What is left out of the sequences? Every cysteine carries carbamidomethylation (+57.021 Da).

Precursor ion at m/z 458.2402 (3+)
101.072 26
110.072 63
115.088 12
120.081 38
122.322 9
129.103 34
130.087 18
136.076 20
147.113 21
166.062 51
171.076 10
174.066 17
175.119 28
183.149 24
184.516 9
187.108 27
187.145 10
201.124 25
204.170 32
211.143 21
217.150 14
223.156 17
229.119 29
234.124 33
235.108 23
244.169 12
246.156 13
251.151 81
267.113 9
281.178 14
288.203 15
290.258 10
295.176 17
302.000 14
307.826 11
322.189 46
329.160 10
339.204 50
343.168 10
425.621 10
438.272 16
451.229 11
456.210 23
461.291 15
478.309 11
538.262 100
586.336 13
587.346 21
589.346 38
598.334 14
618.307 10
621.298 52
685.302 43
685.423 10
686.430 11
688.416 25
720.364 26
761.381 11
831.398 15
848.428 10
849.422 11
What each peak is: {"175.119": "y1", "322.189": "y2", "451.229": "y3", "538.262": "y4", "685.302": "y5", "251.151": "b2", "461.291": "b4", "589.346": "b5", "295.176": "b5²⁺", "688.416": "b6", "621.298": "y5-CH4SO", "848.428": "y7-CH4SO", "223.156": "a2", "183.149": "internal PL-CO", "211.143": "internal PL", "339.204": "internal PLQ", "438.272": "internal PLQV", "101.072": "imm(Q)", "110.072": "imm(H)", "120.081": "imm(F)"}
What it could be:
1. IHPLQVM(+15.99)SEFR [99%]
Formula: C61H97N17O17S
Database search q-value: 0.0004
Organism: Homo sapiens
Measured neutral mass: 1371.699 Da
Stretches of unproven order: I1-H2, P3-L4

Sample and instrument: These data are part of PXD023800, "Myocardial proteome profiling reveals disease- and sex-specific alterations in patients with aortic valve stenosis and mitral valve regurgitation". Species: Homo sapiens. Peptides were generated by digestion with trypsin. For these spectra the fragmentation method was HCD.